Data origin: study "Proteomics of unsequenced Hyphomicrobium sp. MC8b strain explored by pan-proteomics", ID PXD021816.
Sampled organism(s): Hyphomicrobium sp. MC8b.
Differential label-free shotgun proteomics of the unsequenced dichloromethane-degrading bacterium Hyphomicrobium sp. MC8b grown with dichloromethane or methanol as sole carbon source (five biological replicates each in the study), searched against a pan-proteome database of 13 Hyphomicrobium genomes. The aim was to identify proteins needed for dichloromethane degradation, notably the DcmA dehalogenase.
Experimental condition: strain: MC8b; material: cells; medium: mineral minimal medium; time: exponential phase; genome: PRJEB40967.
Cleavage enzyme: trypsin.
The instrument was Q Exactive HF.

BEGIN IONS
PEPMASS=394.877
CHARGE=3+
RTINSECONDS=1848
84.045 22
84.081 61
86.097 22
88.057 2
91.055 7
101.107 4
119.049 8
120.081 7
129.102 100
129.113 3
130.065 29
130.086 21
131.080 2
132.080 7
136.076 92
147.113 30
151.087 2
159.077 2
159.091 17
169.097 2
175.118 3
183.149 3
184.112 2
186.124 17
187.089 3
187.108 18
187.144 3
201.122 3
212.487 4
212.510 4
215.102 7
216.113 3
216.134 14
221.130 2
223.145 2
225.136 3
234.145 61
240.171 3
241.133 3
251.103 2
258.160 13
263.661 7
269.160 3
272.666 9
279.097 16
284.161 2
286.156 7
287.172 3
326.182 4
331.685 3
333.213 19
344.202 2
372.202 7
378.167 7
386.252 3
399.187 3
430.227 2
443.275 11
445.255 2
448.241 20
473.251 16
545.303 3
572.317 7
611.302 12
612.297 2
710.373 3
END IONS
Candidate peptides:
1) TGKWVYDVSK - near certain
Molecular formula: C55H83N13O16; Theoretical neutral mass: 1181.6081 Da; Intensity explained: 75%; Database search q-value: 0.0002; Source protein: Methanol dehydrogenase [cytochrome c] subunit 2 (SAMN04488557_2196, A0A1I7NHA7); Protein positions: 90-99; Measured neutral mass: 1181.609 Da
Peak identities:
| m/z | ion |
|---|---|
| 84.081 | K-NH3 immonium |
| 101.107 | K immonium |
| 129.102 | y1-H2O |
| 130.086 | y1-NH3 |
| 131.080 | a2 |
| 136.076 | Y immonium |
| 147.113 | y1 |
| 159.077 | b2 |
| 159.091 | W immonium |
| 169.097 | int(VS-H2O) |
| 186.124 | int(GK) |
| 187.108 | int(VS) |
| 215.102 | int(DV) |
| 216.113 | y4-NH3 2+ |
| 216.134 | y2-H2O |
| 234.145 | y2 |
| 251.103 | int(YD-CO) |
| 258.160 | int(WV-CO) |
| 269.160 | b3-H2O |
| 279.097 | int(YD) |
| 286.156 | int(WV) |
| 287.172 | b3 |
| 333.213 | y3 |
| 372.202 | int(GKW) |
| 378.167 | int(VYD) |
| 430.227 | y4-H2O |
| 445.255 | a4 |
| 448.241 | y4 |
| 473.251 | b4 |
| 572.317 | b5 |
| 611.302 | y5 |
| 710.373 | y6 |